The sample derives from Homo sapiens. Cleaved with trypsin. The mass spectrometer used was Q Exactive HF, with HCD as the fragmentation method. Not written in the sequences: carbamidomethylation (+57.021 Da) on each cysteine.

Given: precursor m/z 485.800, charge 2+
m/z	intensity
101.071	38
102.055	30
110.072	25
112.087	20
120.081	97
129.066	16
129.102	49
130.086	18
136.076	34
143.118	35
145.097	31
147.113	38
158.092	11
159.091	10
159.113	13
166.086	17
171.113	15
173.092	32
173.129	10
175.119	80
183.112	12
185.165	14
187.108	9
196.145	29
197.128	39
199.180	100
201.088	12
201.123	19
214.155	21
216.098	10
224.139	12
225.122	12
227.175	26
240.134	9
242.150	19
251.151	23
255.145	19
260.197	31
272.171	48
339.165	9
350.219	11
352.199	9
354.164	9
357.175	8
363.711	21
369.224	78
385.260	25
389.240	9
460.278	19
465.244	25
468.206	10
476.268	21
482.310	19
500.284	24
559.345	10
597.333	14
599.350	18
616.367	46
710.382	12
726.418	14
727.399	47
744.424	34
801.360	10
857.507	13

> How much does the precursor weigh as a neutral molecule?
M = (m/z − 1.00728) × 2 = 969.585 Da.

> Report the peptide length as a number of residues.
9 residues.

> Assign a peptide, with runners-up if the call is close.
LLQGVAELK
Confidence: 0.99

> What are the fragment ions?
101.071,Q immonium
102.055,E immonium
129.102,y1-H2O
130.086,y1-NH3
147.113,y1
199.180,a2
227.175,b2
260.197,y2
357.175,int(GVAE)
363.711,y7-H2O(2+)
389.240,y3
460.278,y4
559.345,y5
616.367,y6
726.418,y7-H2O
727.399,y7-NH3
744.424,y7
857.507,y8

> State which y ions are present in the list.
y1, y2, y3, y4, y5, y6, y7 and y8.

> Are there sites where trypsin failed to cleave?
None were missed.

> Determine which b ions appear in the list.
b2.